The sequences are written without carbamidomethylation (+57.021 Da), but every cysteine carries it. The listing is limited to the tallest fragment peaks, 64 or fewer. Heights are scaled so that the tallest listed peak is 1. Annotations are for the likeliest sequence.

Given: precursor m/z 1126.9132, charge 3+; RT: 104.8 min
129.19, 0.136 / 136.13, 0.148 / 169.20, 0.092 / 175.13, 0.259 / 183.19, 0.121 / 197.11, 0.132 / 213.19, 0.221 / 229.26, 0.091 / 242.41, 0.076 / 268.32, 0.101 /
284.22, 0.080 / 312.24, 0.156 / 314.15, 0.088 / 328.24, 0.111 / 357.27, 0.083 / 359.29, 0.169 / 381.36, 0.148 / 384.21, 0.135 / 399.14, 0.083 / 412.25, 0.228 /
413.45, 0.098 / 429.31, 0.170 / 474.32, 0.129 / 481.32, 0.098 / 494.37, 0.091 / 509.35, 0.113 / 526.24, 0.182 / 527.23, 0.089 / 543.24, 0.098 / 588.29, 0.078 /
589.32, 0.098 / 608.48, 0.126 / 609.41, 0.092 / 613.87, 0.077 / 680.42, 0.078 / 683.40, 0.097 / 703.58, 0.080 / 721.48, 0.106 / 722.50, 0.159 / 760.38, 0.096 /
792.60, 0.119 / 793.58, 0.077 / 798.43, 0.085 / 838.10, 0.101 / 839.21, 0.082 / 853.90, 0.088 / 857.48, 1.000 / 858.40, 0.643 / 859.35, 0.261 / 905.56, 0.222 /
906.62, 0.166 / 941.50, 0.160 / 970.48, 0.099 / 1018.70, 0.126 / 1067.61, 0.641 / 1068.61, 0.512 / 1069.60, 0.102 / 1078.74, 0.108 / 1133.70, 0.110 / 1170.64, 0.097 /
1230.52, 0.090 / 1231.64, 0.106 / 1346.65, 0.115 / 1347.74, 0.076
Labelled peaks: 136.13 [imm(Y)]; 175.13 [y1]; 242.41 [b2]; 359.29 [y3]; 412.25 [b4]; 429.31 [y8^2]; 474.32 [y4]; 509.35 [b5]; 589.32 [y5]; 608.48 [b6]; 703.58 [b7-18]; 721.48 [b7]; 760.38 [y7]; 792.60 [b8]; 793.58 [b8 iso1]; 857.48 [y8]; 858.40 [y8 iso1]; 905.56 [b9]; 906.62 [b9 iso1]; 970.48 [y9]; 1018.70 [b10]; 1067.61 [y10]; 1068.61 [y10 iso1]; 1133.70 [b11]; 1230.52 [y11]
Top candidate: KLGIPVIAILDTNCDPDVVDYPIPGNDDAIR, probability 99%
Modified residues: only the fixed ones | Chemical formula: C149H240N38O49S | Precursor mass error: +0.0 ppm

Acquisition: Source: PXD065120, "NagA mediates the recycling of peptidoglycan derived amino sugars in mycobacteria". The analysed material came from Mycolicibacterium smegmatis. Conditions of this sample: material: whole cells; medium: Middlebrook 7H9; time: mid-exponential phase (OD600 0.8); genotype: wild type. The digestion used trypsin. The mass spectrometer was Orbitrap Fusion. Fragment tolerance: 0.5 m/z.